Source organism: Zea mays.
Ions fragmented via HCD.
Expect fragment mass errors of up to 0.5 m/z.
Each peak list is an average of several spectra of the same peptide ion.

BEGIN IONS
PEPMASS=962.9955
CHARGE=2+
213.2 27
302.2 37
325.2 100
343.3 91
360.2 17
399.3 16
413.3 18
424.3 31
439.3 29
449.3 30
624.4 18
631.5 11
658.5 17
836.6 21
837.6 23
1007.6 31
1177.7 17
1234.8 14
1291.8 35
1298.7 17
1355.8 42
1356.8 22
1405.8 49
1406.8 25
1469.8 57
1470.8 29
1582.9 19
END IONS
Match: QTLINGGGIFEM[+15.9949]TVFPGK
Probability correct: 0.60
Also possible: another sequence or form, probability 0.40
Peaks accounted for: y12 (1298.7), y13 (1355.8), y14 (1469.8), y15 (1582.9), b3 (343.3), y6-17 (631.5), b2-17 (213.2), b3-18 (325.2), b4-17 (439.3), b9-18 (836.6), b9-17 (837.6), y13 isotope (1356.8), y14 isotope (1470.8)